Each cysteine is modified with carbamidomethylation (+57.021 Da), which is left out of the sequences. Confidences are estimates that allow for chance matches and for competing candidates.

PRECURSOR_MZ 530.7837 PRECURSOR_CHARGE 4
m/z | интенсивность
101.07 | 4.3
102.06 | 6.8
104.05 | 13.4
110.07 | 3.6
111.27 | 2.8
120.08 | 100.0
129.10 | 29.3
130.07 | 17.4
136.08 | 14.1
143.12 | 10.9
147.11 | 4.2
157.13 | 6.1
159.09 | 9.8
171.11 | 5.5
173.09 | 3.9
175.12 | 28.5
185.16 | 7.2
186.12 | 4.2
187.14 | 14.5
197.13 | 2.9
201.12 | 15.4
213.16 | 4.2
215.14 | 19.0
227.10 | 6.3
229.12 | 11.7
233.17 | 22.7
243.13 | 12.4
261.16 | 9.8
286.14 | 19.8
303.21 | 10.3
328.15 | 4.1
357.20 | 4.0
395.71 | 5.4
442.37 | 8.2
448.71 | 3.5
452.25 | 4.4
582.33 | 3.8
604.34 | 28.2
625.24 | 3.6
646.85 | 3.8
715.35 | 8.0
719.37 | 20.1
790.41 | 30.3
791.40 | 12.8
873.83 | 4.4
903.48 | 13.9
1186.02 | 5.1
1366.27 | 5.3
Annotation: {"y1": 175.12, "y2": 303.21, "y5": 604.34, "y6": 719.37, "y7": 790.41, "y7^2": 395.71, "y8": 903.48, "y8^2": 452.25, "y10^2": 582.33, "y11^2": 646.85, "b7": 715.35, "int(TA)": 173.09, "int(GK)": 186.12, "int(IE-CO)": 215.14, "int(PE)": 227.10, "int(LF-CO)": 233.17, "int(IE)": 243.13, "int(LF)": 261.16, "immonium E": 102.06, "immonium M": 104.05, "immonium F": 120.08}
Candidate peptides: {"MGKPETAIELFLADTAEKR": 0.99}
Chemical formula: C93H154N24O30S | Calculated monoisotopic mass: 2119.0983 Da | Error: +3.5 ppm | Explained intensity: 60% | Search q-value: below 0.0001 | Protein match: Single-stranded-DNA-specific exonuclease RecJ (recJ, A0A0B7GSF0) | Protein positions: 428-446 | Residues whose order the peaks leave open: M1-A7, L10-F11, T15-E17

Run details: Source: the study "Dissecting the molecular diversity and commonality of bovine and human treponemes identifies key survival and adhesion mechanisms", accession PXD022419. Recorded for this sample: material: cell pellet. The protease here was trypsin. The measurements were made on Q Exactive.